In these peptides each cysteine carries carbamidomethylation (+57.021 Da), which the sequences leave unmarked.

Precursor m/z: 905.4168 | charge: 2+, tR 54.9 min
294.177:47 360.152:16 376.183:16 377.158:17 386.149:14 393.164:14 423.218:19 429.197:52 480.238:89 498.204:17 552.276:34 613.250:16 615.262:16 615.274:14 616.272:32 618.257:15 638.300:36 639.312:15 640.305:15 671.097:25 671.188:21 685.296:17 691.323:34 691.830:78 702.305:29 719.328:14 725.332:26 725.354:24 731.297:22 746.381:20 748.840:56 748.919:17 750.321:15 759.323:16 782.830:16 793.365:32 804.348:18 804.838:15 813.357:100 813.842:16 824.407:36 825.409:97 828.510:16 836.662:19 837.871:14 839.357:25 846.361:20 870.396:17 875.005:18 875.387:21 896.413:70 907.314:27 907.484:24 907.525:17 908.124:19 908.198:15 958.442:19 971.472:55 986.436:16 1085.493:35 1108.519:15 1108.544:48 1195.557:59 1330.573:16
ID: AIEDWSHFVSSAGEFK 99%
Intensity explained: 50%
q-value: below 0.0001
Ions assigned: 294.177 = y2 +FK, 423.218 = y3 +E, 480.238 = y4 +G, 638.300 = y6 +SA, 725.354 = y7 +S, 824.407 = y8 +V, 971.472 = y9 +F, 1108.544 = y10 +H, 1195.557 = y11 +S, 691.323 = y12(2+) +W, 748.840 = y13(2+) +D, 813.357 = y14(2+) +E, 429.197 = b4, 615.274 = b5 +W, 702.305 = b6 +S, 839.357 = b7 +H, 986.436 = b8 +F, 1085.493 = b9 +V, 1330.573 = b12 +SSA, 804.348 = y14-18(2+), 804.838 = y14-17(2+), 685.296 = b13-18(2+), 896.413 = parent-18(2+)

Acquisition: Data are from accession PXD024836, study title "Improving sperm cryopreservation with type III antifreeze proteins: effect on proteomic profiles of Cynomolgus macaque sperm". Proteolysis was carried out with trypsin. Source instrument: timsTOF Pro.